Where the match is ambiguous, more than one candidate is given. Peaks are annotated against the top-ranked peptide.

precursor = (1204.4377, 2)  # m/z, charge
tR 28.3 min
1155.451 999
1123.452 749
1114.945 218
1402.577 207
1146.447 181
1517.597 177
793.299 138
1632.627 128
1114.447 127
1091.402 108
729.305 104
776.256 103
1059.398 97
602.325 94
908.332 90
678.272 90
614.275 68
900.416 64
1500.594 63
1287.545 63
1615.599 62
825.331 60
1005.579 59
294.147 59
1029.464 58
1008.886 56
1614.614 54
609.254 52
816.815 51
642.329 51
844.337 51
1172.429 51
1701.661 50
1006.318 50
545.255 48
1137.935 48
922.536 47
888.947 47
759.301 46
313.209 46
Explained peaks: 294.147 -> y2 | 313.209 -> b2 | 545.255 -> y5-64 | 609.254 -> y5 | 642.329 -> b5 | 678.272 -> y6-98 | 759.301 -> b12^2+ | 776.256 -> y6 | 793.299 -> y7-98 | 816.815 -> b13^2+ | 900.416 -> b7 | 908.332 -> y8-98 | 1006.318 -> y8 | 1008.886 -> b17-98^2+ | 1029.464 -> b8 | 1155.451 -> parent-98^2+ | 1287.545 -> b10 | 1402.577 -> b11 | 1517.597 -> b12 | 1614.614 -> b13-18 | 1615.599 -> b13-17 | 1632.627 -> b13 | 1701.661 -> b14-98
Proposed peptide: RRAEEEEEEEDDDS(ph)GEEM(ox)K - secure, 99%
Mods: phosphorylation on S14 and oxidation on M18 | Elemental formula: C88H139N26O49PS | Monoisotopic mass: 2406.8643 Da | Mass error: -1.4 ppm | Measured neutral mass: 2406.861 Da | Residues the ladder does not order: A3-E5, G15-E17, M18-K19

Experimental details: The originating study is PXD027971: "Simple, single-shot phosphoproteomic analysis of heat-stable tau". Species listed for the study: Macaca mulatta and Rattus norvegicus. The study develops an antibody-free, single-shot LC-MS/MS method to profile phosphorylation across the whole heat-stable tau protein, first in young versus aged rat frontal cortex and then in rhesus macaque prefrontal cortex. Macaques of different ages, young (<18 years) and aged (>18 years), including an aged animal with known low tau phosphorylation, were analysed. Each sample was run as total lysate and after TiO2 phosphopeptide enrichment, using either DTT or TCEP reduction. Sample conditions: material: dorsolateral prefrontal cortex; time: 7 years of age; age group: young; extract: heat-stable fraction, TiO2 phosphopeptide enrichment. The digesting enzyme was trypsin. Tandem mass spectra were obtained on Q Exactive.